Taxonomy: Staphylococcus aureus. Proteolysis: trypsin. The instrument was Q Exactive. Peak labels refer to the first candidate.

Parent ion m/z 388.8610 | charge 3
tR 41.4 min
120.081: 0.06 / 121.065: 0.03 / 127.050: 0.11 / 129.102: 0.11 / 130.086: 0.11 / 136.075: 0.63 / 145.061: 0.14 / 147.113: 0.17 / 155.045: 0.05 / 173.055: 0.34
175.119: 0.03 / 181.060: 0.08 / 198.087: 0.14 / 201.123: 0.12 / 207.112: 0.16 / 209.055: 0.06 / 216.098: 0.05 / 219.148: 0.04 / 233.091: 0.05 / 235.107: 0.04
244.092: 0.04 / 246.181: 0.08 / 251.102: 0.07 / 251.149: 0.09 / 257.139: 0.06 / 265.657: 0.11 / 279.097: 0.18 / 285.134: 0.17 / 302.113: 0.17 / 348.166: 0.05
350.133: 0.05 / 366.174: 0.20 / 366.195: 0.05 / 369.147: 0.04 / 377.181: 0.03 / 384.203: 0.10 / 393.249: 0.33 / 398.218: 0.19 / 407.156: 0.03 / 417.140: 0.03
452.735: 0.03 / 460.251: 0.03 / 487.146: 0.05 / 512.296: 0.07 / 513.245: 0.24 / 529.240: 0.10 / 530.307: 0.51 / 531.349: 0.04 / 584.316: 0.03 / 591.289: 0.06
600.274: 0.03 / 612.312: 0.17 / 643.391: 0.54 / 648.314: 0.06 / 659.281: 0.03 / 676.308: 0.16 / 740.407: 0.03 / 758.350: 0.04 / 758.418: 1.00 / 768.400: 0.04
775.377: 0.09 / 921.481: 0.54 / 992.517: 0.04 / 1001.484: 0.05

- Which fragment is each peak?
  y1+ +K (147.113), y2+ +V (246.181), y3+ +F (393.249), y4+ +H (530.307), y4++ (265.657), y5+ +I (643.391), y6+ +D (758.418), y7+ +Y (921.481), y8+ +A (992.517), b2+ +DG (173.055), b3+ +A (244.092), b4+ +Y (407.156), y1-H2O+ (129.102), y1-NH3+ (130.086), y4-H2O+ (512.296), y6-H2O+ (740.407), y7-NH3++ (452.735), b2-H2O+ (155.045), a2+ (145.061), a3+ (216.098), internal-AY-CO (207.112), internal-AY (235.107), internal-YD-CO (251.102), internal-IH (251.149), internal-HF-CO (257.139), internal-YD (279.097), internal-HF (285.134), internal-AYD (350.133), internal-DIH (366.174), internal-HFV (384.203), internal-IHF (398.218), internal-DIHF (513.245), internal-YDIH (529.240), immonium F (120.081), immonium Y (136.075)

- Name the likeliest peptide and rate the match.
  DGAYDIHFVK - almost certain

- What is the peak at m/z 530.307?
  Ion y4+ is the peak at m/z 530.307: the last 4 residues (HFVK), charge 1+.

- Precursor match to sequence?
  m/z (calc) = 388.8610; error = 0.0 ppm.

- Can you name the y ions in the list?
  y1, y2, y3, y4, y5, y6, y7 and y8.